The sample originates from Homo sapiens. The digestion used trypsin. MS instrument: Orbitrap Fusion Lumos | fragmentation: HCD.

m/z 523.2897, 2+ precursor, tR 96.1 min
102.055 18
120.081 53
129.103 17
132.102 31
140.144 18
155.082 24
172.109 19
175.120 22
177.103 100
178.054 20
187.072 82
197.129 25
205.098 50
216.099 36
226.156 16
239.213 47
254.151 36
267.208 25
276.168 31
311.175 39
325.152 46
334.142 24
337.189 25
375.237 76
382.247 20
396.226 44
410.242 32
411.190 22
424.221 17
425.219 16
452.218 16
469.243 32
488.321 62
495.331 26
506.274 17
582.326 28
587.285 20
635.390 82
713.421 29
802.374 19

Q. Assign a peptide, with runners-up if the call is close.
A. (pyro)-QIGEFIVTR
Posterior probability: 99%
Close rivals: -

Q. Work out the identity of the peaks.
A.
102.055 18 Imm-E
120.081 53 Imm-F
129.103 17 ?
132.102 31 ?
140.144 18 ?
155.082 24 ?
172.109 19 ?
175.120 22 y1+
177.103 100 ?
178.054 20 ?
187.072 82 ?
197.129 25 a2+
205.098 50 ?
216.099 36 ?
226.156 16 ?
239.213 47 ?
254.151 36 a3+
267.208 25 ?
276.168 31 y2+
311.175 39 ?
325.152 46 ?
334.142 24 GEF internal
337.189 25 ?
375.237 76 y3+
382.247 20 ?
396.226 44 ?
410.242 32 ?
411.190 22 b4+
424.221 17 ?
425.219 16 ?
452.218 16 ?
469.243 32 ?
488.321 62 y4+
495.331 26 ?
506.274 17 ?
582.326 28 ?
587.285 20 ?
635.390 82 y5+
713.421 29 ?
802.374 19 ?

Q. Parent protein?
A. Tumor necrosis factor ligand superfamily member 12 (TNFSF12, O43508), residues 149 to 157.

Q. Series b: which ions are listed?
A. b4.

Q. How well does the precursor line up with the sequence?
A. The error is +4.3 ppm relative to the theoretical m/z of 523.2875.